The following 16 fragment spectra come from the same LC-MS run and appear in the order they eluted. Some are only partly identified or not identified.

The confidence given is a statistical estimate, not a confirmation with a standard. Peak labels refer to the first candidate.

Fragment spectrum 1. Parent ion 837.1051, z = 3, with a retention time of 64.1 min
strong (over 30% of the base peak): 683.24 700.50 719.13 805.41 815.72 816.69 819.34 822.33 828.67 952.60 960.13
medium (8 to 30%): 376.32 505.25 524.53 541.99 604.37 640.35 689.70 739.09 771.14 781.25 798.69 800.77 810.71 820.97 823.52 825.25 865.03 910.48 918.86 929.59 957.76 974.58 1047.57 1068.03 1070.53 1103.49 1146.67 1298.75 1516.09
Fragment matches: 815.72 b5, 781.25 y4, 376.32 y1, 505.25 y2, 910.48 y5, 865.03 b12(2+), 800.77 b11(2+), 524.53 y6(2+), 929.59 b13(2+), 1047.57 y6
Peptide: (+229.16)-TQDQISNIK(+42.01)YHEEFEK(+229.16) - high
Modified residues: a TMT 6/10/11-plex tag on the N-terminus, acetylation on K9 and a TMT 6/10/11-plex tag on K16 | Mass error: +1.3 ppm | Matched intensity: 22% | Precursor neutral mass: 2508.293 Da | Stretches of unproven order: T1-I5, S6-Y10

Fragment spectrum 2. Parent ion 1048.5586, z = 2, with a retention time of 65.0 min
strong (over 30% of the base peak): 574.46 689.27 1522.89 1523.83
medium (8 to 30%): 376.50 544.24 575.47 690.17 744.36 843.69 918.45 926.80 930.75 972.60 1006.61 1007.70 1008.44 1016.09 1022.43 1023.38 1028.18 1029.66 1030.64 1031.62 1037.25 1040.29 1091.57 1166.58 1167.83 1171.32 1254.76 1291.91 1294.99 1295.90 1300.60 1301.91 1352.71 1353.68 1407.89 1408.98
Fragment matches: 574.46 y3 or b3, 1523.83 y10 13C, 1522.89 y10, 689.27 b4, 744.36 y4, 1352.71 b9, 376.50 y1, 930.75 b6, 1006.61 y6, 690.17 b4 13C, 1166.58 y7, 1407.89 y9, 1408.98 y9 13C, 1294.99 y8, 843.69 y5
Peptide: (+229.16)-NTEDLQC(+57.02)YVK(+42.01)PTK(+229.16) - very high
Modified residues: a TMT 6/10/11-plex tag on the N-terminus, carbamidomethylation on C7, acetylation on K10 and a TMT 6/10/11-plex tag on K13 | Mass error: +0.1 ppm | Matched intensity: 53% | Precursor neutral mass: 2095.103 Da | Stretches of unproven order: N1-E3, K10-T12

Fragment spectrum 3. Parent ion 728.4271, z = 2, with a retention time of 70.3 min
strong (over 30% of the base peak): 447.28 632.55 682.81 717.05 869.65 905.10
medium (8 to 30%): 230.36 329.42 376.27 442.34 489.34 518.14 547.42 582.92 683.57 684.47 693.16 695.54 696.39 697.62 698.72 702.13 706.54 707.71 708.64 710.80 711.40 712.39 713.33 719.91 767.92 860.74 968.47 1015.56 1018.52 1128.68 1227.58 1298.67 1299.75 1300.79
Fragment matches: 632.55 b8-18(2+), 329.42 b1, 442.34 b2
Peptide: (+229.16)-VIIEK(+42.01)YYTR - low; else (+229.16)-K(+229.16)SSGM(+15.99)DK(+229.16) - very low
Another sequence also explains some of the peaks.
Precursor neutral mass: 1454.840 Da

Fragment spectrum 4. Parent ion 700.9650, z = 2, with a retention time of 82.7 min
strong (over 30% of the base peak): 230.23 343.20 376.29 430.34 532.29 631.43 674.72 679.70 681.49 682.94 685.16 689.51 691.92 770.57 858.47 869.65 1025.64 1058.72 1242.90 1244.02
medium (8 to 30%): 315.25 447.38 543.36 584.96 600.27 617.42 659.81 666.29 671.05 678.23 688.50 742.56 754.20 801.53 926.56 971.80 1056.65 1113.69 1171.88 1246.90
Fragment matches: 1058.72 y8, 532.29 y3, 376.29 y1, 858.47 y6, 869.65 b6, 631.43 y4, 770.57 b5, 691.92 p-18(2+), 1025.64 b8, 343.20 b1, 430.34 b2, 971.80 y7, 926.56 b7, 543.36 b3, 801.53 y5, 315.25 a1, 742.56 a5, 600.27 b4
Peptide: (+229.16)-ISLGK(+42.01)VGVK(+229.16) - very high
Modified residues: a TMT 6/10/11-plex tag on the N-terminus, acetylation on K5 and a TMT 6/10/11-plex tag on K9 | Mass error: -1.0 ppm | Matched intensity: 51% | Precursor neutral mass: 1399.915 Da | Stretches of unproven order: none

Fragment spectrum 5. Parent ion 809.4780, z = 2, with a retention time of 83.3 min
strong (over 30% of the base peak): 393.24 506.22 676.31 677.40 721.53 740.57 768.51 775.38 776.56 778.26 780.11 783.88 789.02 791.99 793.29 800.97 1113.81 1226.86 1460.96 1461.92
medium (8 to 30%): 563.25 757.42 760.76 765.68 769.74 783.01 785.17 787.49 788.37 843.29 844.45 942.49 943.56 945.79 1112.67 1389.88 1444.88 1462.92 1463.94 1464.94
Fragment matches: 393.24 b1, 775.38 b5, 676.31 b4, 506.22 b2, 1112.67 y10, 942.49 y8, 563.25 b3, 843.29 y7, 757.42 b5-18
Peptide: (+229.16)-YIGIVK(+42.01)QAGLER - very high
Modified residues: a TMT 6/10/11-plex tag on the N-terminus and acetylation on K6 | Mass error: -2.4 ppm | Matched intensity: 22% | Precursor neutral mass: 1616.941 Da | Stretches of unproven order: K6-R12

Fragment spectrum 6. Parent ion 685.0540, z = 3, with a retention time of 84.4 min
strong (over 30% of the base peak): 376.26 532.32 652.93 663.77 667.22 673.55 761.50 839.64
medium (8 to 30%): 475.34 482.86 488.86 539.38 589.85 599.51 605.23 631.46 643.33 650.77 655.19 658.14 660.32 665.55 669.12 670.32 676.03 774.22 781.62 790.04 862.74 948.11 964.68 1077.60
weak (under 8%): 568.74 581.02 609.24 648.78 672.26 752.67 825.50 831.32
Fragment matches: 761.50 b11(2+), 376.26 y1, 839.64 b13(2+), 532.32 y3, 790.04 b12(2+), 631.46 b9-18(2+), 660.32 y4, 589.85 b8(2+), 539.38 b7(2+), 1077.60 b7, 482.86 b6(2+), 643.33 y4-17, 475.34 y2, 488.86 y7(2+), 581.02 b8-18(2+)
Peptide: (+229.16)-FC(+57.02)SLGK(+42.01)ITTNQGVK(+229.16) - very high
Modified residues: a TMT 6/10/11-plex tag on the N-terminus, carbamidomethylation on C2, acetylation on K6 and a TMT 6/10/11-plex tag on K14 | Mass error: -2.0 ppm | Matched intensity: 40% | Precursor neutral mass: 2052.140 Da | Stretches of unproven order: F1-K6, T9-N10

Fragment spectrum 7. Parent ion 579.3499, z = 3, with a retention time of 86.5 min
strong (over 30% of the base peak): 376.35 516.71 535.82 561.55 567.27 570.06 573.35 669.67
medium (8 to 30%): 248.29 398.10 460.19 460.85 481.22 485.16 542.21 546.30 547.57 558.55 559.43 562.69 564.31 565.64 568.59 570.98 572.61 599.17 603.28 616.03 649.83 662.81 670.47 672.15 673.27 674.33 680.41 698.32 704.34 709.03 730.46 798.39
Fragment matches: 567.27 b8(2+), 376.35 y1, 573.35 p-18(3+), 516.71 b7(2+), 481.22 b6(2+), 546.30 y2, 603.28 y3, 798.39 b5, 704.34 y4
Peptide: (+229.16)-DLLVQYATGK(+42.01)K(+229.16) - very high
Modified residues: a TMT 6/10/11-plex tag on the N-terminus, acetylation on K10 and a TMT 6/10/11-plex tag on K11 | Mass error: -0.4 ppm | Matched intensity: 33% | Precursor neutral mass: 1735.028 Da | Stretches of unproven order: D1-Q5

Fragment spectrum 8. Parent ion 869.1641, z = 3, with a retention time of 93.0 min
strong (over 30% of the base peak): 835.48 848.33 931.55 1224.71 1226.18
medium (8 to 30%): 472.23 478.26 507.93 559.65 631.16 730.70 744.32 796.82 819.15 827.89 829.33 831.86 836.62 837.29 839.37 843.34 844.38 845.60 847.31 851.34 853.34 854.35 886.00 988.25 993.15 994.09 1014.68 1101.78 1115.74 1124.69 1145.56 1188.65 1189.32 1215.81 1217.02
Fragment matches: 835.48 y6, 931.55 y16(2+), 631.16 b4, 1145.56 b9, 831.86 y14(2+), 988.25 y17(2+), 472.23 b7(2+), 886.00 b15(2+), 507.93 b8(2+), 1014.68 b8, 1101.78 y19(2+), 836.62 y6 13C, 796.82 y13(2+), 744.32 b5 or b20(3+), 1115.74 b20(2+)
Peptide: (+229.16)-SSGK(+42.01)LQAAMASVIVRPSSSTK(+229.16) - high
Modified residues: a TMT 6/10/11-plex tag on the N-terminus, acetylation on K4 and a TMT 6/10/11-plex tag on K21 | Mass error: +1.2 ppm | Matched intensity: 40% | Precursor neutral mass: 2604.470 Da | Stretches of unproven order: S1-S2, G3-K4, Q6-A7, A10-R15, P16-T20

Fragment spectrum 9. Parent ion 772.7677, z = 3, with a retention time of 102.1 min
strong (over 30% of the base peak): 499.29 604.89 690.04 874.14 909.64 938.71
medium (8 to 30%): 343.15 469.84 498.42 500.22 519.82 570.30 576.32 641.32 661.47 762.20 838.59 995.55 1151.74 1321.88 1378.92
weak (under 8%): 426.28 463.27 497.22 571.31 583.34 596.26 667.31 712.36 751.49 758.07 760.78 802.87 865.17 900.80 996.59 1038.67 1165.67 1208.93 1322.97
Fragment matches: 499.29 y4, 909.64 b18(2+), 874.14 b17(2+), 604.89 b11(2+), 938.71 y9 or y20(2+), 690.04 b13(2+), 995.55 y10, 570.30 y5, 838.59 b16(2+), 661.47 b12(2+), 1321.88 b12, 576.32 b10(2+), 469.84 y9(2+), 519.82 b9(2+), 500.22 y4 13C, 1151.74 b10, 641.32 y6, 1378.92 b13, 343.15 b1, 498.42 y10(2+), 497.22 b3, 712.36 y7, 1038.67 b9, 1322.97 b12 13C, 760.78 y16(2+), 751.49 y16-18(2+), 463.27 b8(2+), 802.87 b15(2+), 996.59 y10 13C, 571.31 y5 13C, 583.34 y12(2+), 1208.93 b11, 865.17 b17-18(2+), 1165.67 y12
Peptide: (+229.16)-LPGEGNAGLLGLGPEAAAPGK(+42.01)R - very high
Modified residues: a TMT 6/10/11-plex tag on the N-terminus and acetylation on K21 | Mass error: +0.5 ppm | Matched intensity: 95% | Precursor neutral mass: 2315.281 Da | Stretches of unproven order: P2-G3, E4-N6, A7-G8, P14-E15, P19-R22

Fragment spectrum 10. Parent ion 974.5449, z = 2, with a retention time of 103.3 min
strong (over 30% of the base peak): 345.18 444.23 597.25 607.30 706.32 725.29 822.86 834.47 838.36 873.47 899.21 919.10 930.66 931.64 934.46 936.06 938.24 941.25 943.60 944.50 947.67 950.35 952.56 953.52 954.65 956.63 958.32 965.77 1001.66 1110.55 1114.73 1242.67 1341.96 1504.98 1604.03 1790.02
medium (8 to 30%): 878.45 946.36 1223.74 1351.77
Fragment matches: 947.67 b6, 1001.66 y8, 607.30 b3, 834.47 b5, 1242.67 y10, 1341.96 y11, 706.32 b4, 1504.98 y12, 1114.73 y9, 838.36 y7, 345.18 b1, 1110.55 b7, 1604.03 y13, 444.23 b2, 597.25 y5, 965.77 p-18(2+), 725.29 y6, 1351.77 b9, 1223.74 b8, 878.45 b13-18(2+)
Peptide: (+229.16)-DVYVQLYLQHLTAR - very high
Modified residues: a TMT 6/10/11-plex tag on the N-terminus | Mass error: -1.5 ppm | Matched intensity: 57% | Precursor neutral mass: 1947.075 Da | Stretches of unproven order: H10-R14

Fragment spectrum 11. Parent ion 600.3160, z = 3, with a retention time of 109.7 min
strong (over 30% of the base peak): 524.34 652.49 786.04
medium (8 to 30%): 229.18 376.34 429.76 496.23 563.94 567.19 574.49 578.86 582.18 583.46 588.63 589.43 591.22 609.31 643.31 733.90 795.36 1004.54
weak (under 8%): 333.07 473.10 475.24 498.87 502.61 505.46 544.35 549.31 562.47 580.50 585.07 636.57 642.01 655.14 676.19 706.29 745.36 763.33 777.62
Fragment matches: 652.49 b9(2+), 496.23 y4, 733.90 b10(2+), 429.76 b6-18(2+), 591.22 y5-18, 795.36 y6, 229.18 y2-17, 1004.54 b7, 609.31 y5, 643.31 b9-18(2+), 562.47 y9(2+), 333.07 y3, 763.33 b5, 745.36 b5-18, 777.62 b11(2+), 676.19 b4
Peptide: (+229.16)-EM(+15.99)GLSLQWLYSAR - very high
Modified residues: a TMT 6/10/11-plex tag on the N-terminus and oxidation on M2 | Mass error: -1.4 ppm | Matched intensity: 34% | Precursor neutral mass: 1797.926 Da | Stretches of unproven order: E1-L4, L6-Q7, A12-R13

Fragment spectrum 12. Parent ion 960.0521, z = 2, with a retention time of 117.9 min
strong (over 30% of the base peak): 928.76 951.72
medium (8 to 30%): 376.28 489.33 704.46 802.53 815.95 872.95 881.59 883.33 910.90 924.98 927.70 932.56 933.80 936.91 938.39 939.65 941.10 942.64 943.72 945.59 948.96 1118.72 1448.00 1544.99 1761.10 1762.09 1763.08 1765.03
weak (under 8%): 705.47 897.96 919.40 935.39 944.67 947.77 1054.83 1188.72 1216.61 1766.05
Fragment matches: 376.28 y1, 704.46 y4, 489.33 y2, 932.56 y6-18, 705.47 y4 13C
Peptide: (+229.16)-SRFWYFVSQLK(+229.16) - moderate; else (+229.16)-ELRSSSSQTQPLK(+229.16) - very low
Another sequence also explains some of the peaks.
Precursor neutral mass: 1918.090 Da

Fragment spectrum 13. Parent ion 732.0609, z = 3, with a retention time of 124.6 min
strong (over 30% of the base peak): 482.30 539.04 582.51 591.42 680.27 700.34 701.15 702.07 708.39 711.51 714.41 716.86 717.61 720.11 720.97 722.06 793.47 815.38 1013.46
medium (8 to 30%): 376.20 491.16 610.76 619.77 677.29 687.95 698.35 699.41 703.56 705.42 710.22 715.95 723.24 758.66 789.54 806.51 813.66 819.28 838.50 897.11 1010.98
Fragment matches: 591.42 b9(2+), 815.38 b13(2+), 708.39 b4, 482.30 b2, 700.34 y12(2+), 793.47 y6, 1013.46 y8, 680.27 y5, 491.16 b7(2+), 1010.98 b16(2+), 619.77 b10(2+)
Peptide: (+229.16)-DHLLSVSLSGYINYLDR - very high
Modified residues: a TMT 6/10/11-plex tag on the N-terminus | Mass error: -1.1 ppm | Matched intensity: 28% | Precursor neutral mass: 2193.161 Da | Stretches of unproven order: D1-H2, V6-S7, L8-S9, Y14-D16

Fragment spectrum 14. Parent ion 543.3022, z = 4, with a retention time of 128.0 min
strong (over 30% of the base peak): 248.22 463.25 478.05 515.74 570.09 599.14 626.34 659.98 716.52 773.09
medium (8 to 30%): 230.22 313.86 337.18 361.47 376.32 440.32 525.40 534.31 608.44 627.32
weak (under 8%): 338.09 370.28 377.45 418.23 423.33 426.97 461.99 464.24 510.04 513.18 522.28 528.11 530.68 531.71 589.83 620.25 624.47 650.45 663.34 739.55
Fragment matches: 716.52 b11(2+), 773.09 y11(2+) or b12(2+), 659.98 b10(2+), 626.34 y3 or b4, 463.25 y2, 376.32 y1, 608.44 y3-18 or b4-18, 313.86 b4(2+) or y3(2+), 464.24 y2 13C, 426.97 y5(2+), 377.45 y1 13C
Peptide: (+229.16)-AHMGMFTELAILYSK(+229.16) - very high
Modified residues: a TMT 6/10/11-plex tag on the N-terminus and a TMT 6/10/11-plex tag on K15 | Mass error: +3.0 ppm | Matched intensity: 41% | Precursor neutral mass: 2169.180 Da | Stretches of unproven order: A1-A10, L12-Y13

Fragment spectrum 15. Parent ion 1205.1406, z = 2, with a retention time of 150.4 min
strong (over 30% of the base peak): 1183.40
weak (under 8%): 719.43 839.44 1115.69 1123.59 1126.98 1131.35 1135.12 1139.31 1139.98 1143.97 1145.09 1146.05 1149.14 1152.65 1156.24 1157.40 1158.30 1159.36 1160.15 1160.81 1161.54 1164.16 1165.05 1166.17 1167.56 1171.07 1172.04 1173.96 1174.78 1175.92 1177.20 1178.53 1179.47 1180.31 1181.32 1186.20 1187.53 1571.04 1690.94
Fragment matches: 719.43 b5, 1690.94 y11, 839.44 y4
Peptide: (+229.16)-FGIGDGNLQYYLYNWK(+229.16) - high
Modified residues: a TMT 6/10/11-plex tag on the N-terminus and a TMT 6/10/11-plex tag on K16 | Mass error: +4.0 ppm | Matched intensity: 5% | Precursor neutral mass: 2408.267 Da | Stretches of unproven order: F1-D5, G6-L12, Y13-K16

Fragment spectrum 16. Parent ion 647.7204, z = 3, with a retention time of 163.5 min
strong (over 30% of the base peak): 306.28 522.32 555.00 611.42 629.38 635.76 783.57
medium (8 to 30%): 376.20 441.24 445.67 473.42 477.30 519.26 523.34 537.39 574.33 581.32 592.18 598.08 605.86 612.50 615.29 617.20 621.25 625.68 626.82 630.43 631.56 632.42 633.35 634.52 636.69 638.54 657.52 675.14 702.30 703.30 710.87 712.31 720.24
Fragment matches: 555.00 b8(2+), 611.42 b9(2+), 783.57 b12(2+), 592.18 y3, 519.26 b7(2+), 376.20 y1, 720.24 y4, 477.30 y2, 702.30 y4-18, 703.30 y4-18 13C, 445.67 b6(2+)
Peptide: (+229.16)-YASIILFALQDTK(+229.16) - high
Modified residues: a TMT 6/10/11-plex tag on the N-terminus and a TMT 6/10/11-plex tag on K13 | Mass error: +0.3 ppm | Matched intensity: 39% | Precursor neutral mass: 1940.139 Da | Stretches of unproven order: Y1-L6

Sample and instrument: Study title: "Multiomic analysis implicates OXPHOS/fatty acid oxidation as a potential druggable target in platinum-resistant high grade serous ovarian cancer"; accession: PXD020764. Sample: Homo sapiens. Paired high grade serous ovarian cancer cell lines taken from three patients before and after acquiring platinum resistance were treated with carboplatin (8 and 24 hours) or vehicle, in biological triplicate, and profiled by multiomics to find pathways linked to resistance. These runs are the acetylome of the cell lines, multiplexed as six TMT-10plex groups, each with a pooled bridge channel. Sample details: material: cells; health: high grade serous ovarian cancer; extract: acetyl-lysine peptide enrichment (acetylome); multiplexed conditions: cell line pairs (platinum-sensitive and resistant), carboplatin 8 h, 24 h or vehicle, plus bridge channel. Enzymatic digestion was performed using trypsin. Fragmentation by CID; spectra measured on Orbitrap Fusion. Fragment m/z values are accurate only to about 0.5.